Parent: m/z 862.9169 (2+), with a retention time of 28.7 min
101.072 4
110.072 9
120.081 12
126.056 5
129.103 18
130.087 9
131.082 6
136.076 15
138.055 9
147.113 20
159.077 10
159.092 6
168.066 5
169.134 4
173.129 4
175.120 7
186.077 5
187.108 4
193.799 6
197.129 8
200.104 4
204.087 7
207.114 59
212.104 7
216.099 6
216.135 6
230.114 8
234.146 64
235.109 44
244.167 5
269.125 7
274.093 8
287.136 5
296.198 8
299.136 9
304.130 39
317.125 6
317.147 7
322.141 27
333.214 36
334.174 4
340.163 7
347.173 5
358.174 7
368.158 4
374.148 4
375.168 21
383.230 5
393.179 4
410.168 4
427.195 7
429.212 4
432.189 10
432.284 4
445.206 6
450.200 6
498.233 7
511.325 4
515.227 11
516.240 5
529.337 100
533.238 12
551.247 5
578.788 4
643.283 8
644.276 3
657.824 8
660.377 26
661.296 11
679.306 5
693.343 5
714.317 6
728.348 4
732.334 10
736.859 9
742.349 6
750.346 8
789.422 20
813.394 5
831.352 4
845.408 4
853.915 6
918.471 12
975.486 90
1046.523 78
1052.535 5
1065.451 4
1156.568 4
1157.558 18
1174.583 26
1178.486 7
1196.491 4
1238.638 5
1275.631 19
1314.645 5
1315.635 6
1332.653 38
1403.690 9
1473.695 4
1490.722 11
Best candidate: SFSAGTQAGEEMPVVSK
Conf.: near certain, 99%
Alternatives: none
Mods: none | Formula: C73H117N19O27S | Protein match: Attractin (ATRN, O75882) | Protein positions: 1212-1228 | Species: Homo sapiens | Precursor neutral mass: 1723.819 Da
Fragment annotation: 101.072 is imm. Q, 120.081 is imm. F, 129.103 is y1-H2O, 130.087 is y1-NH3, 131.082 is internal-SA-CO, 147.113 is y1, 159.077 is internal-SA, 169.134 is internal-PV-CO, 187.108 is internal-VS, 197.129 is internal-PV, 200.104 is internal-QA, 207.114 is a2, 212.104 is internal-TQ-H2O, 216.099 is internal-SAG, 216.135 is y2-H2O, 230.114 is internal-TQ, 234.146 is y2, 235.109 is b2, 269.125 is internal-GTQ-H2O, 287.136 is internal-GTQ, 296.198 is internal-PVV, 304.130 is b3-H2O, 317.147 is internal-SAGT, 322.141 is b3, 333.214 is y3, 358.174 is internal-AGTQ, 375.168 is b4-H2O, 383.230 is internal-PVVS, 393.179 is b4, 432.189 is b5-H2O, 432.284 is y4, 450.200 is b5, 511.325 is y5-H2O, 529.337 is y5, 533.238 is b6-H2O, 551.247 is b6, 578.788 is y11-H2O(2+), 657.824 is y13-H2O(2+), 660.377 is y6, 661.296 is b7-H2O, 679.306 is b7, 693.343 is y14-H2O(2+), 732.334 is b8-H2O, 736.859 is y15-H2O(2+), 750.346 is b8, 789.422 is y7, 853.915 is precursor-H2O(2+), 918.471 is y8, 975.486 is y9, 1046.523 is y10, 1065.451 is b11, 1156.568 is y11-H2O, 1157.558 is y11-NH3, 1174.583 is y11, 1178.486 is b12-H2O, 1196.491 is b12, 1275.631 is y12, 1314.645 is y13-H2O, 1315.635 is y13-NH3, 1332.653 is y13, 1403.690 is y14, 1490.722 is y15

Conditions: Derived from Homo sapiens. Sample details: material: blood plasma. The fragmentation method was HCD.